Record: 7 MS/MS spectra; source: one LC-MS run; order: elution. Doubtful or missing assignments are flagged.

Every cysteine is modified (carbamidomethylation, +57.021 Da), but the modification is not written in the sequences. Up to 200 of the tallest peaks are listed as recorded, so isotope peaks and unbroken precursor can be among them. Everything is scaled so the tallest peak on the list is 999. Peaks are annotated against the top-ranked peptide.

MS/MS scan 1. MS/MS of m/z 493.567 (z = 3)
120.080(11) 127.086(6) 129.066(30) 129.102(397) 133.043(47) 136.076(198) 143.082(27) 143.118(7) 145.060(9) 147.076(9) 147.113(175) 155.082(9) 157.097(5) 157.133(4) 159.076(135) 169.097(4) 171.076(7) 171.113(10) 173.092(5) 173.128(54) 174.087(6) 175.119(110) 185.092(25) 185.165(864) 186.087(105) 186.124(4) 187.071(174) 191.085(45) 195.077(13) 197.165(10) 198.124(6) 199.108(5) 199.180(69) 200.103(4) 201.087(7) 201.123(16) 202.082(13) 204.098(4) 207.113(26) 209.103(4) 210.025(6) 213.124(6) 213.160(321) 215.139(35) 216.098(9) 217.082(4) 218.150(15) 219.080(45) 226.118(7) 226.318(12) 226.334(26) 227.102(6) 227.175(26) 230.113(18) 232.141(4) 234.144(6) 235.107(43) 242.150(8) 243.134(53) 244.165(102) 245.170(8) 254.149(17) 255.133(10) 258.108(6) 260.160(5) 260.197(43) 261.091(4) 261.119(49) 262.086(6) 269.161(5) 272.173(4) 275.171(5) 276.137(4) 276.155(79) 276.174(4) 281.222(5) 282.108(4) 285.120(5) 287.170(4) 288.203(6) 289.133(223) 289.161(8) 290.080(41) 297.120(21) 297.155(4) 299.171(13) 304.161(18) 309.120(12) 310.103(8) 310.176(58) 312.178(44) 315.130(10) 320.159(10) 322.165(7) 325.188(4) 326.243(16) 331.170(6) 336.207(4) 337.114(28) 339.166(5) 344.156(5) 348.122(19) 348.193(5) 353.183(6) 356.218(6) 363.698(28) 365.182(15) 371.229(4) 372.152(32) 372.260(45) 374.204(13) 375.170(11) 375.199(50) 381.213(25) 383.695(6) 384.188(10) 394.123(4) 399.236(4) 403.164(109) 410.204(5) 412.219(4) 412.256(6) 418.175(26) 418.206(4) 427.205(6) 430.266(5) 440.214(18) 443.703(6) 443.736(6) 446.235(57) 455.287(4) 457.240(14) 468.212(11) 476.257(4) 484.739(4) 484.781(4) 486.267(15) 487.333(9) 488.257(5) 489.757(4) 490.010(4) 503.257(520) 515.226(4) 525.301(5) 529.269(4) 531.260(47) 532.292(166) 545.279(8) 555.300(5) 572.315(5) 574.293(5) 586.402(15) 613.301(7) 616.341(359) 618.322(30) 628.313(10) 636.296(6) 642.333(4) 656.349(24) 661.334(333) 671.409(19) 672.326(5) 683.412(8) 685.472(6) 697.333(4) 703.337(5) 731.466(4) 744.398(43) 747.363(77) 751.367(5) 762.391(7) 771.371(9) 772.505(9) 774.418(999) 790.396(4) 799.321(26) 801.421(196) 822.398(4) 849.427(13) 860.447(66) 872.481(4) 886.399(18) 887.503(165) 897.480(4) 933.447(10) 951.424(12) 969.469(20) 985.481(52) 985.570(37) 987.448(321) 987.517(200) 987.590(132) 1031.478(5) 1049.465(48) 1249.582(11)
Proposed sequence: unassigned

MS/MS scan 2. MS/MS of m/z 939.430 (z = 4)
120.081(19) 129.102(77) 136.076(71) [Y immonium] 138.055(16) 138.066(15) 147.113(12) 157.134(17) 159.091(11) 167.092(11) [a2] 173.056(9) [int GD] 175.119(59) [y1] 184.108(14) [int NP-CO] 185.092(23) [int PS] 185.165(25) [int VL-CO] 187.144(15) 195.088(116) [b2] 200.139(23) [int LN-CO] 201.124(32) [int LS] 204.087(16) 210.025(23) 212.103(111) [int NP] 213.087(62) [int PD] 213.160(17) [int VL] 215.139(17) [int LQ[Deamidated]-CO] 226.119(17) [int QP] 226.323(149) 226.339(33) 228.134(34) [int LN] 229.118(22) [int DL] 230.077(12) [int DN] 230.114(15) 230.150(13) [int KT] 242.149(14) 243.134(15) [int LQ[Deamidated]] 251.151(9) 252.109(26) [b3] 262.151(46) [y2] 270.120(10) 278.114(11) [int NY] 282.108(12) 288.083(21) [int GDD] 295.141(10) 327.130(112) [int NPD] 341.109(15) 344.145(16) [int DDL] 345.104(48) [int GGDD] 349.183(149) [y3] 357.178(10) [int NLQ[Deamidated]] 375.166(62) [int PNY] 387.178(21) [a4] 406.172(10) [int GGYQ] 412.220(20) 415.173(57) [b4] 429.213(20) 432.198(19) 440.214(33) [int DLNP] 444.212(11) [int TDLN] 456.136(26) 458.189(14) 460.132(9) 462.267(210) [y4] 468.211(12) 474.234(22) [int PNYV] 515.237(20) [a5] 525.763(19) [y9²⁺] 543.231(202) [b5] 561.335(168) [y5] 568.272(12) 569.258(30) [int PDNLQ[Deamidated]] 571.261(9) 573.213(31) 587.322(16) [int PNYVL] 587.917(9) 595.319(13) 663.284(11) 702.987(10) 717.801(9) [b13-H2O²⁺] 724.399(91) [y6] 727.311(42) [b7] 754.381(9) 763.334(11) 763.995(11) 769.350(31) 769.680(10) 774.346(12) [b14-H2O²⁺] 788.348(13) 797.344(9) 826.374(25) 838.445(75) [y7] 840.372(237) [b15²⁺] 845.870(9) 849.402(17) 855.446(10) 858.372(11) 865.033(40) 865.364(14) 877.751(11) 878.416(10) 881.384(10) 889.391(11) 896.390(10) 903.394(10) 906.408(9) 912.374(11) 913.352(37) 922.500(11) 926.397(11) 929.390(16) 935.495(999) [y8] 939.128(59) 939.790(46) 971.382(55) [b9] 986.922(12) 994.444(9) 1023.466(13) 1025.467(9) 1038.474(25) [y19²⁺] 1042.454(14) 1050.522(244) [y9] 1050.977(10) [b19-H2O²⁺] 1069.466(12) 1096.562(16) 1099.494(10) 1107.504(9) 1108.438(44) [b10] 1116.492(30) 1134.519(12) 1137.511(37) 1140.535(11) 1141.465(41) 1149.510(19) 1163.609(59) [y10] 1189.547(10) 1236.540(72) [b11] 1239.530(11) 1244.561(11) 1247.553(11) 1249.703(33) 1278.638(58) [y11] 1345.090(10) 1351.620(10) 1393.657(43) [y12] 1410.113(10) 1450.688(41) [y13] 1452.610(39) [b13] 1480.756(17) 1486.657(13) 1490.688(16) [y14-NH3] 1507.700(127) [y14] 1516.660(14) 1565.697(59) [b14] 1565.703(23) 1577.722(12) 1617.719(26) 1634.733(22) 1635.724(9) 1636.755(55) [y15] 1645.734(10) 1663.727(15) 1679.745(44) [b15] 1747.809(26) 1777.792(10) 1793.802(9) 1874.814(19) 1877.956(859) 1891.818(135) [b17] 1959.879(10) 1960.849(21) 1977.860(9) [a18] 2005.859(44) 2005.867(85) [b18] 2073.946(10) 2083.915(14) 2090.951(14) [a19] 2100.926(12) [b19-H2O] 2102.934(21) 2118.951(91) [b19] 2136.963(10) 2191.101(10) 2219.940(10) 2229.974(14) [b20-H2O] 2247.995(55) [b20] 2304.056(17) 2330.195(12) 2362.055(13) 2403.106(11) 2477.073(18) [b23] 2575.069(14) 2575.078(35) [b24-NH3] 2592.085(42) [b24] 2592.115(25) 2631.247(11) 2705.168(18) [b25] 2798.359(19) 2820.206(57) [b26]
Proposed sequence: HGGYQPSDEHKTDLNPDNLQ[Deamidated]GGDDLDPNYVLSSR - highly likely; HGGYQPSDEHKTDLNPDNLQGGDDLDPNYVLSSR at M+1 - less likely
A deamidated peptide is hard to tell from a heavier isotope of the unmodified one.

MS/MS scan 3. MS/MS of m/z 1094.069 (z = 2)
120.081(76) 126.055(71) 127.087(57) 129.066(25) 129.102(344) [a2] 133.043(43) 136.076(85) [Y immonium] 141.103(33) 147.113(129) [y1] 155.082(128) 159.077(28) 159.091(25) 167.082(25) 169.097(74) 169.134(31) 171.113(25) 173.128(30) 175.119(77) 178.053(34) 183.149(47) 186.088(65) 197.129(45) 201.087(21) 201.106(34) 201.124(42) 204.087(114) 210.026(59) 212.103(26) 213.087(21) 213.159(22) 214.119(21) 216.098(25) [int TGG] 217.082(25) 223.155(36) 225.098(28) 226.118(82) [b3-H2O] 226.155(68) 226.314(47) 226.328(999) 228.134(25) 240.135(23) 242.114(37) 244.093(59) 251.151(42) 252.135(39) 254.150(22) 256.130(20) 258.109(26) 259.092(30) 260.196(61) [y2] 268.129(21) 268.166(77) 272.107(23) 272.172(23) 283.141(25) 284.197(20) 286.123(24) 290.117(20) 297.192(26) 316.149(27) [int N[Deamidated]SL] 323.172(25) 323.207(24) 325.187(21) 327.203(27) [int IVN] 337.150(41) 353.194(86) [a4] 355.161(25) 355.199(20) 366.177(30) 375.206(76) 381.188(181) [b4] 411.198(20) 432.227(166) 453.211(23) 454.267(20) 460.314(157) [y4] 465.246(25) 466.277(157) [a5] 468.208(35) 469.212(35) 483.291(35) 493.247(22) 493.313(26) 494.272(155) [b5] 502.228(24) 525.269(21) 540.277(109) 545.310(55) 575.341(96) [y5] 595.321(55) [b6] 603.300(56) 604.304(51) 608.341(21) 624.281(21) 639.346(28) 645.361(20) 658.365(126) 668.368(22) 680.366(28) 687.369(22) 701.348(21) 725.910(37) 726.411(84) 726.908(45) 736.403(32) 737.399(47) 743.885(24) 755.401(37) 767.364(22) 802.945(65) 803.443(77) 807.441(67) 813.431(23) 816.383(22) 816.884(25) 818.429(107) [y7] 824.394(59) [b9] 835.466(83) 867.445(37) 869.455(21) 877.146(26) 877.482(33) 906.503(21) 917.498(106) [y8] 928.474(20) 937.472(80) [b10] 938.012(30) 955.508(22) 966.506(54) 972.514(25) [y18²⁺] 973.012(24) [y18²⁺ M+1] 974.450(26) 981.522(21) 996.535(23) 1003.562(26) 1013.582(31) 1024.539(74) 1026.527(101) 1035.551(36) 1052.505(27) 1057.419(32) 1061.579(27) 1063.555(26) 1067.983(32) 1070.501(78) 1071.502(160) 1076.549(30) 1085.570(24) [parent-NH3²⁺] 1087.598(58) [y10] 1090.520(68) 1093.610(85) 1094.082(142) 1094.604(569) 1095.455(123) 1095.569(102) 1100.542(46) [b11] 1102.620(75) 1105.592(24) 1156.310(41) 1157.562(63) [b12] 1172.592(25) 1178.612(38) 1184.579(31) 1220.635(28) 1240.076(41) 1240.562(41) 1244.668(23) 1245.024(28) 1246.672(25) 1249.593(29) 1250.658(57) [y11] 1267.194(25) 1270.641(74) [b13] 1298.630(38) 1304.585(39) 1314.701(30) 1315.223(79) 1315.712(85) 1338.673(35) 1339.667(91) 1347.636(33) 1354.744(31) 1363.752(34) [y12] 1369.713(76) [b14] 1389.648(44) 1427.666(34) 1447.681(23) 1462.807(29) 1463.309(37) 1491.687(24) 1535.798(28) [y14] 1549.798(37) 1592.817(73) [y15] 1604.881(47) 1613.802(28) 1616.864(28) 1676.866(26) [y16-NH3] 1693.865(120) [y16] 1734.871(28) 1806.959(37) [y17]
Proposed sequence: VGSHITGGDIYGIVNEN[Deamidated]SLIK - almost certain

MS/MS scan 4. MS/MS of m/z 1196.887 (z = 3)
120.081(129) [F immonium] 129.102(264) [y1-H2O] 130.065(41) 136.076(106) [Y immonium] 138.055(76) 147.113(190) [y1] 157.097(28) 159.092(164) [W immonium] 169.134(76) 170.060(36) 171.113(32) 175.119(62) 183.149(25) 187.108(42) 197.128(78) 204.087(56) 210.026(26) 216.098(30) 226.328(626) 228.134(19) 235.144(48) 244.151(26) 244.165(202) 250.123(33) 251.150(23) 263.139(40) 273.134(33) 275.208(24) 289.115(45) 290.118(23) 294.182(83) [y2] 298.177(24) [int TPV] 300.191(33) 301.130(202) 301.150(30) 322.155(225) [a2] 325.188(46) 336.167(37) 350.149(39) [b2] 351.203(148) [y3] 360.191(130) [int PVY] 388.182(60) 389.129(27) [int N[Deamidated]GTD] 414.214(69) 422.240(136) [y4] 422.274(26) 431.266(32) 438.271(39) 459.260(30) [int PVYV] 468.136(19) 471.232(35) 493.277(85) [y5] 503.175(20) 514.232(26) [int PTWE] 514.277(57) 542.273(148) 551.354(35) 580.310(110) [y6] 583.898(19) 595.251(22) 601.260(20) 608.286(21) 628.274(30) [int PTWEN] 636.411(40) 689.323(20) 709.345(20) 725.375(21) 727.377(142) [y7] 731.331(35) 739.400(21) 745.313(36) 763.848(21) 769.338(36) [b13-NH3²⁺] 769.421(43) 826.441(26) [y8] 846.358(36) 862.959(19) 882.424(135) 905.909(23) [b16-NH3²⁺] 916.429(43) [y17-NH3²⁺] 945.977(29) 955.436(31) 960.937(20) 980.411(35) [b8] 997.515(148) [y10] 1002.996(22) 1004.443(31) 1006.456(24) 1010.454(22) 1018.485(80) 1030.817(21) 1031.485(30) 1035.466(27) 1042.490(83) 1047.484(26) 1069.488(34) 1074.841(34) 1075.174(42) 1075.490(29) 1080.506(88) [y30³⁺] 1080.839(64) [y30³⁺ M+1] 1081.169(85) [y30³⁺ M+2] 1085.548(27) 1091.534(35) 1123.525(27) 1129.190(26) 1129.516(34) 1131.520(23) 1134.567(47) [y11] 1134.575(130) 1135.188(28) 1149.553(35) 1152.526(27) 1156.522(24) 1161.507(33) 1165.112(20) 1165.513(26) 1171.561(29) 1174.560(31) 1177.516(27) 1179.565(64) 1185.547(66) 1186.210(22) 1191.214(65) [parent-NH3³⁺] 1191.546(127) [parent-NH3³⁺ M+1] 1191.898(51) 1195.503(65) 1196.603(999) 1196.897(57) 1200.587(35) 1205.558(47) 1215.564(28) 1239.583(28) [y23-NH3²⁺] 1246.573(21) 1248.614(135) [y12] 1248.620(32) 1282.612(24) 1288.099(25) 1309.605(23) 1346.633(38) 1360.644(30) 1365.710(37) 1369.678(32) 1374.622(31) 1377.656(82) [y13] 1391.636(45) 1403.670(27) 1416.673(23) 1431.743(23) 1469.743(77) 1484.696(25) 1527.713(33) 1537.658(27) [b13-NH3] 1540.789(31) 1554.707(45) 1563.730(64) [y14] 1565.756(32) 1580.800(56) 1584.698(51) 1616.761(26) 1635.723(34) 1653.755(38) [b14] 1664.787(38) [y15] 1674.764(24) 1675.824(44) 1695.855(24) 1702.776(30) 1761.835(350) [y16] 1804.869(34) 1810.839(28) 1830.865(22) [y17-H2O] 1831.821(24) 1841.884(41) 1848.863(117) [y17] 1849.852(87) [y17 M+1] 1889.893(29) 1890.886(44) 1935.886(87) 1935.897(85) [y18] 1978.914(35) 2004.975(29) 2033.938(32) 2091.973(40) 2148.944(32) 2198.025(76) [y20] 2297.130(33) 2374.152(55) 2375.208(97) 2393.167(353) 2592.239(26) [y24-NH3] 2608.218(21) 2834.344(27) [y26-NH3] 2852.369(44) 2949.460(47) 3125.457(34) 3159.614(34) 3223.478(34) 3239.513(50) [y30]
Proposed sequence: WYN[Deamidated]GTDNKNTPVYVSSPTWENHNGVFSAAGFK - more likely than not; WYNGTDN[Deamidated]KNTPVYVSSPTWENHNGVFSAAGFK - less likely
Too few site-determining ions to place the modification firmly.

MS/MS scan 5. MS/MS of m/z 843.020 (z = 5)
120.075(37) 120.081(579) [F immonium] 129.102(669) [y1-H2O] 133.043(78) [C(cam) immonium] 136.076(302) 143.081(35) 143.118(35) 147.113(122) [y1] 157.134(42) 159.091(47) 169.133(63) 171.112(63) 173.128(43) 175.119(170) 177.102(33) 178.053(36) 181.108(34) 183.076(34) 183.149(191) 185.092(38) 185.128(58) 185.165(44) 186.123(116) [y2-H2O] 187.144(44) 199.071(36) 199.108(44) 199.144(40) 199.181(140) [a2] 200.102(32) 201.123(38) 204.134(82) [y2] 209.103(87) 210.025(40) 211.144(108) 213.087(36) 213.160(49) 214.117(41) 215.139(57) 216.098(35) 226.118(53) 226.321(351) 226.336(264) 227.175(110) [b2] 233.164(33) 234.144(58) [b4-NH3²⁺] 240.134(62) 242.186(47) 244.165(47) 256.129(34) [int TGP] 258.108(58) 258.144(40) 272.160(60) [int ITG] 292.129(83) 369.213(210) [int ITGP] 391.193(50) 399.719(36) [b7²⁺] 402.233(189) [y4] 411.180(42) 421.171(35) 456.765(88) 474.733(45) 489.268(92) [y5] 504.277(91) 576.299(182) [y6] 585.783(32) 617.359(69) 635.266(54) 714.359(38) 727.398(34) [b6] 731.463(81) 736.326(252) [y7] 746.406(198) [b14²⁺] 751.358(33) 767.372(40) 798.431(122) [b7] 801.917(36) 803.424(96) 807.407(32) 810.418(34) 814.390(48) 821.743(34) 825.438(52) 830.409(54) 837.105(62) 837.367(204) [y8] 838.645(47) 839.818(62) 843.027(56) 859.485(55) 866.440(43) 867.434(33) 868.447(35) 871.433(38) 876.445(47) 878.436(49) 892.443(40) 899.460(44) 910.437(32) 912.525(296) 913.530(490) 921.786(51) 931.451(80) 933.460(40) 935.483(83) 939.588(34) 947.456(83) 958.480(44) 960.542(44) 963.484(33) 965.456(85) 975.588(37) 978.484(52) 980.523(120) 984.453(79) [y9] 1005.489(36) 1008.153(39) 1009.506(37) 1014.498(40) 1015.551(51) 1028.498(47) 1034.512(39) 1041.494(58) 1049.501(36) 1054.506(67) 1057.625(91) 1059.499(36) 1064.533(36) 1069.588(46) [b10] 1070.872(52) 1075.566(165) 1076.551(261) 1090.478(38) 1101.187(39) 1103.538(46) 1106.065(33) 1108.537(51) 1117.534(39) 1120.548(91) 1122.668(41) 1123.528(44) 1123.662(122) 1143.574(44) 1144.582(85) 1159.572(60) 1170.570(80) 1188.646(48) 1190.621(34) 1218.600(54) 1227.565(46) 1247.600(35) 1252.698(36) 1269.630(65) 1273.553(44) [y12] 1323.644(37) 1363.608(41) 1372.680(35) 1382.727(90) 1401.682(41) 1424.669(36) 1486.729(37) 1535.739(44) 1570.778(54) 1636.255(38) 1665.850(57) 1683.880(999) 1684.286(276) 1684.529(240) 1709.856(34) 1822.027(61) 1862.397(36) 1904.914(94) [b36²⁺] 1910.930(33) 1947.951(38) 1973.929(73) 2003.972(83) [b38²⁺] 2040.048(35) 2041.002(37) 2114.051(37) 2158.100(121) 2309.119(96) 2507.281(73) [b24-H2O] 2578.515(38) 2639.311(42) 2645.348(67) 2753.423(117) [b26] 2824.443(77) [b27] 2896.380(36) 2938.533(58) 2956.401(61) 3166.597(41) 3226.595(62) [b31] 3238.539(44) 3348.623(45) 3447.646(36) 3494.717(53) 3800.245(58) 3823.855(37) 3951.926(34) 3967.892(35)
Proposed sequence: LLEKNEAITGPLPDSPKPMGIDHAIDALSSDFTCSSPTGK at M+1 - highly likely

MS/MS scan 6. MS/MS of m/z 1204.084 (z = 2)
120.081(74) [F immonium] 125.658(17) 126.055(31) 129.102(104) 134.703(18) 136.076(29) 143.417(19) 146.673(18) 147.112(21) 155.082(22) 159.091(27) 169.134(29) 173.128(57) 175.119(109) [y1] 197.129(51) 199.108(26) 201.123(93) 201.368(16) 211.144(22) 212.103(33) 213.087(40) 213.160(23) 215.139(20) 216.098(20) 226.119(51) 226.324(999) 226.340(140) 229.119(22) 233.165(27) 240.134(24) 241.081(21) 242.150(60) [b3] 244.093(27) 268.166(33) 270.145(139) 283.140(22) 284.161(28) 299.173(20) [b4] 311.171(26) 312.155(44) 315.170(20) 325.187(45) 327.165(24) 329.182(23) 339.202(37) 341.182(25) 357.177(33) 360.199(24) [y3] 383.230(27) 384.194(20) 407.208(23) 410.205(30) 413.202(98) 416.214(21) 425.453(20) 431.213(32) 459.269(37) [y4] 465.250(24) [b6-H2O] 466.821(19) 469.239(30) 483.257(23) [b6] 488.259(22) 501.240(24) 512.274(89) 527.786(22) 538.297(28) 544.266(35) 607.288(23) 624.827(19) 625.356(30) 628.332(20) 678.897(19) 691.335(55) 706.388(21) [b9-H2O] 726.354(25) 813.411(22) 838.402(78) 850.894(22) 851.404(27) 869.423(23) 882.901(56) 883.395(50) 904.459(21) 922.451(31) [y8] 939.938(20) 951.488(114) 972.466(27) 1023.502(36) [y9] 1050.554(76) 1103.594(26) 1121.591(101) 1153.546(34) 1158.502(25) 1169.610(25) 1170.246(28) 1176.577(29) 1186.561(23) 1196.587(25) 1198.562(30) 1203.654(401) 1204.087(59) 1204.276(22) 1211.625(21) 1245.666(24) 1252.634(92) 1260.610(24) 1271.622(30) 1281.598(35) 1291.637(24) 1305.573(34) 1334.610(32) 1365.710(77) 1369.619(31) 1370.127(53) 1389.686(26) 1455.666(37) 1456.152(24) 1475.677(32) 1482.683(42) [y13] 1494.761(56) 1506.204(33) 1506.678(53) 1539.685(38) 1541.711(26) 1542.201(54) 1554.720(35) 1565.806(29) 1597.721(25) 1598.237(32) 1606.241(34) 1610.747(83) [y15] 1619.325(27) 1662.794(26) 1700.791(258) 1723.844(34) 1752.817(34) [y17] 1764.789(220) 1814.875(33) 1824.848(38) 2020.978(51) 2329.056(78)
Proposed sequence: GALGSPVAAAGAAMQETFGCVVANR at M+2 - more likely than not; GALSGPVAAAGAAMQETFGCVVANR at M+2 - less likely; GALGSPVAAAGAAMQ[Deamidated]ETFGCVVANR at M+1 - less likely

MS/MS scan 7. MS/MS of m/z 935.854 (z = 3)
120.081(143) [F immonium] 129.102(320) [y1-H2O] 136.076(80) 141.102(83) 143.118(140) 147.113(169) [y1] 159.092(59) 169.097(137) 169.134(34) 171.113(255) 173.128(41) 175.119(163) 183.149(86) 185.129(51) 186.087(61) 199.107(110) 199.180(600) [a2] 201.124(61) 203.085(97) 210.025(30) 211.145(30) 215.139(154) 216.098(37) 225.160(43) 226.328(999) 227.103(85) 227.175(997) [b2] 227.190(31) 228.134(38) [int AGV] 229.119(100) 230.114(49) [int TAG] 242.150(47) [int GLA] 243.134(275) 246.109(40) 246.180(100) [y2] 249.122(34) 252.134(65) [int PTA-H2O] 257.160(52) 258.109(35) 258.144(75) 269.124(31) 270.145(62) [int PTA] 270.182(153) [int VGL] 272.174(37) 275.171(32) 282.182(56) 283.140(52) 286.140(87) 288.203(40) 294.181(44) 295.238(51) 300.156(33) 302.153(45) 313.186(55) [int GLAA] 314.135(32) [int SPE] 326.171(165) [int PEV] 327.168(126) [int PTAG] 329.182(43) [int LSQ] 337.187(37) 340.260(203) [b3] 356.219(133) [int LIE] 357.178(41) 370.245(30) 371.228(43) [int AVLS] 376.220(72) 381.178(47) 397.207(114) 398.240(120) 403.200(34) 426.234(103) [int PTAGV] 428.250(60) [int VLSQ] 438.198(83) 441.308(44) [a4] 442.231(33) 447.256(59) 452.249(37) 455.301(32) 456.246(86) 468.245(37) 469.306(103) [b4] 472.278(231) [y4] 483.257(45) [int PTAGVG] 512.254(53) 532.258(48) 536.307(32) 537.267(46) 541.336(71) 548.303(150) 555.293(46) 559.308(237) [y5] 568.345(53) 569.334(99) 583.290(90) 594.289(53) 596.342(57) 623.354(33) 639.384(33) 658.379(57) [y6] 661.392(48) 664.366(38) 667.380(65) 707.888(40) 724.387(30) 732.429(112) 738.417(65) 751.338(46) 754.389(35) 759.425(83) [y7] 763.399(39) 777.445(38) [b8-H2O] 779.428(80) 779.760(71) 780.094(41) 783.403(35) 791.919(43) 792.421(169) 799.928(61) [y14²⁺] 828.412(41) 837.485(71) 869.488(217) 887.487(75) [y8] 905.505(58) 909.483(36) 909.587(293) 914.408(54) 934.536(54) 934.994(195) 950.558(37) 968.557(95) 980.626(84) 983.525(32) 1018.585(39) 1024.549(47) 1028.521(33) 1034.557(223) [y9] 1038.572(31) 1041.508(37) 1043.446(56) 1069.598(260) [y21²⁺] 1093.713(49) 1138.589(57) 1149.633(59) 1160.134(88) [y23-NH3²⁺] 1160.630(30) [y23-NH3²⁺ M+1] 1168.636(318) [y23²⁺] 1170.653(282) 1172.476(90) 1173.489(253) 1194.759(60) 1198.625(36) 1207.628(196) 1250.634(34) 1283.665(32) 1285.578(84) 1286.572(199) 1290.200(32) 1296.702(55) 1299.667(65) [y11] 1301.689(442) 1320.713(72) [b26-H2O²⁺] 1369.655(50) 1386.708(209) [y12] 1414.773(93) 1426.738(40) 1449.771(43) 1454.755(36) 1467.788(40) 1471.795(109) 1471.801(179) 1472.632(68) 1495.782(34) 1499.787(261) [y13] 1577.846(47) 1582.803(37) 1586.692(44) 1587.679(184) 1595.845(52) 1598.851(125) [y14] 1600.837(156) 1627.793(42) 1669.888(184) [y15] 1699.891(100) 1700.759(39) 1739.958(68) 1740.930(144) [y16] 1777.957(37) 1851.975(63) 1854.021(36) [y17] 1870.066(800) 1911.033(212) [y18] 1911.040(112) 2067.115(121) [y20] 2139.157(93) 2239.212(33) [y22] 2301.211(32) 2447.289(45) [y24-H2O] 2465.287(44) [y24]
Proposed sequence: LLIEPTAGVGLAAVLSQHFQTVSPEVK at M+1 - almost certain

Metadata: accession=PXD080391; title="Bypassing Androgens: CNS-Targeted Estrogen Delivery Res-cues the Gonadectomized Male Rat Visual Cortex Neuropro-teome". The sample was prepared from Rattus norvegicus. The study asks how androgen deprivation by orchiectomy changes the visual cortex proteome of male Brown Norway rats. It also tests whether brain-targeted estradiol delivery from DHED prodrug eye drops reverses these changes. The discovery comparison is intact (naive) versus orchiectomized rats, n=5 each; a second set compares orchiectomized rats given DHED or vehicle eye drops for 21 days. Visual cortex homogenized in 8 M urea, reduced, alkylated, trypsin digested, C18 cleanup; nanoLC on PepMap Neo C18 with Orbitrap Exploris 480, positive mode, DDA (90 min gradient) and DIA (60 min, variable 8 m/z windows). Conditions of this sample: strain: Brown Norway; material: visual cortex; treatment: orchiectomy. Proteolysis: trypsin. Spectrometer: Orbitrap Exploris 480.